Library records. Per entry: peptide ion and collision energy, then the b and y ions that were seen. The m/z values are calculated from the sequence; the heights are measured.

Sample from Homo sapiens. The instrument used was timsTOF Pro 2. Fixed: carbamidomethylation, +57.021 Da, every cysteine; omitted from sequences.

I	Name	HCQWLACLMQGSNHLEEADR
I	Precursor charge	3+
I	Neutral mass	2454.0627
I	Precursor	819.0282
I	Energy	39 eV
mz, Abundance, label
298.0968, 0.369, b2
426.1554, 0.235, b3
435.2092, 0.219, y7^2
490.2256, 0.446, y4
492.2307, 0.558, y8^2
535.7467, 0.358, y9^2
612.2347, 0.315, b4
619.2682, 0.766, y5
628.2867, 0.669, y11^2
725.3188, 0.177, b5
732.3522, 0.504, y6
796.3559, 0.277, b6
830.3643, 0.323, y14^2
865.8829, 1.000, y15^2
869.4112, 0.519, y7
956.3865, 0.350, b7
983.4294, 0.204, b16^2
983.4541, 0.242, y8
1015.4645, 0.588, y17^2
1047.9508, 0.250, b17^2
1070.4861, 0.327, y9
1079.4939, 0.854, y18^2
1083.4694, 0.554, b18^2
1127.5076, 0.639, y10
1159.5092, 0.231, y19^2
1499.6907, 0.219, y13

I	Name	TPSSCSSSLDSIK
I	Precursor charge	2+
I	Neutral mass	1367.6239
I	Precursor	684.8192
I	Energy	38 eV
mz, Abundance, label
462.2558, 0.315, y4
575.3399, 1.000, y5
662.3719, 0.792, y6
749.4039, 0.908, y7
836.4360, 0.777, y8
907.3826, 0.569, b9
996.4666, 0.646, y9
1083.4987, 0.100, y10
1170.5306, 0.392, y11

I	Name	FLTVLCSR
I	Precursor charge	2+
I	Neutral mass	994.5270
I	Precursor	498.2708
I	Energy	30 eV
mz, Abundance, label
261.1598, 0.034, b2
262.1510, 0.125, y2
362.2074, 0.074, b3
422.1816, 0.207, y3
461.2758, 0.024, b4
535.2657, 0.489, y4
634.3341, 0.354, y5
735.3818, 1.000, y6
848.4658, 0.124, y7

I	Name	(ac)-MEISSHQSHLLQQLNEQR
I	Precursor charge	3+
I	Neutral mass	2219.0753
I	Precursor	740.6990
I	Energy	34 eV
mz, Abundance, label
303.1009, 0.362, b2
432.2201, 1.000, y3
540.2324, 0.495, b9^2
546.2631, 0.495, y4
596.7744, 0.509, b10^2
659.3471, 0.789, y5
727.3079, 0.482, b6
781.3750, 0.381, b13^2
787.4057, 0.853, y6
837.9171, 0.335, b14^2
902.9561, 0.367, y15^2
915.4643, 0.293, y7
942.3986, 0.170, b8
959.4981, 0.803, y16^2
1028.5483, 0.229, y8
1079.4575, 0.335, b9
1141.6324, 0.404, y9

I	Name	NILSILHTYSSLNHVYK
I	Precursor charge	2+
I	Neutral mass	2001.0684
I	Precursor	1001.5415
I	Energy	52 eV
mz, Abundance, label
310.1761, 0.967, y2
341.2183, 0.733, b3
409.2445, 0.750, y3
428.2504, 0.833, b4
546.3035, 0.975, y4
654.4185, 0.350, b6
660.3464, 0.558, y5
773.4304, 0.833, y6
791.4774, 0.475, b7
860.4625, 0.342, y7
1211.6055, 1.000, y10
1342.7366, 0.558, b12
1348.6644, 0.400, y11
1456.7794, 0.467, b13

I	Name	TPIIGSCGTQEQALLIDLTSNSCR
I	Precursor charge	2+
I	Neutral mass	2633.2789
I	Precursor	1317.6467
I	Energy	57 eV
mz, Abundance, label
623.2566, 0.602, y5
724.3043, 0.163, y6
729.3600, 1.000, b7
786.3815, 0.309, b8
837.3883, 0.683, y7
952.4153, 0.585, y8
1065.4994, 0.285, y9
1178.5834, 0.561, y10
1272.5889, 0.626, b12
1291.6675, 0.195, y11
1343.6260, 0.366, b13

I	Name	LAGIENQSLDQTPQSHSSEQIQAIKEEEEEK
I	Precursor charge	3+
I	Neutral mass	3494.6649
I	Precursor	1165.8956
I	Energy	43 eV
mz, Abundance, label
534.2406, 0.217, y4
726.3781, 0.566, b7
792.3257, 0.692, y6
813.4101, 0.413, b8
920.4207, 0.196, y7
957.4580, 1.000, y16^2
1104.5419, 0.755, y9
1113.5297, 0.385, y19^2
1196.5724, 0.420, b22^2
1270.6273, 0.203, b12
1285.5963, 0.210, y22^2
1385.6543, 0.629, y24^2
1417.2018, 0.692, b26^2

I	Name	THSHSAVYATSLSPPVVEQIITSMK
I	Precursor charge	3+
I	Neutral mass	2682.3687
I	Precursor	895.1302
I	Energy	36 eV
mz, Abundance, label
278.1533, 0.361, y2
466.2330, 0.486, y4
477.7250, 0.040, b9^2
528.2489, 0.201, b10^2
550.2368, 0.450, b5
571.7649, 0.277, b11^2
579.3171, 0.466, y5
621.2739, 0.450, b6
622.8496, 0.739, y11^2
628.3069, 0.165, b12^2
671.3760, 1.000, y12^2
671.8229, 0.337, b13^2
720.3423, 0.466, b7
720.3493, 0.273, b14^2
771.4340, 0.369, y14^2
820.4597, 0.265, y7
883.4057, 0.225, b8
949.5023, 0.920, y8
954.4428, 0.257, b9
1048.5707, 0.096, y9
1053.0367, 0.289, b20^2
1160.1027, 0.639, b22^2
1203.6187, 0.374, b23^2
1244.6919, 0.229, y11
1255.6066, 0.333, b12
1341.7446, 0.265, y12
1342.6385, 0.369, b13
1428.7767, 0.635, y13

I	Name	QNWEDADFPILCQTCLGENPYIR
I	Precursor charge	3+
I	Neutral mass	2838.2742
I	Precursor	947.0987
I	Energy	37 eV
mz, Abundance, label
429.1881, 0.780, b3
451.2664, 0.413, y3
548.3191, 0.853, y4
558.2307, 0.343, b4
662.3621, 0.206, y5
673.2576, 0.245, b5
675.8271, 0.675, y11^2
744.2947, 0.346, b6
755.8425, 0.360, y12^2
791.4046, 0.238, y6
812.3845, 0.301, y13^2
848.4261, 0.790, y7
859.3217, 0.409, b7
917.4529, 1.000, y15^2
961.5101, 0.594, y8
1006.3901, 0.315, b8
1084.0192, 0.367, y18^2
1121.5408, 0.493, y9
1141.5326, 0.241, y19^2
1216.5270, 0.318, b10
1222.5885, 0.367, y10
1329.6110, 0.266, b11
1350.6471, 0.206, y11
1489.6416, 0.371, b12
1510.6777, 0.038, y12
1623.7617, 0.360, y13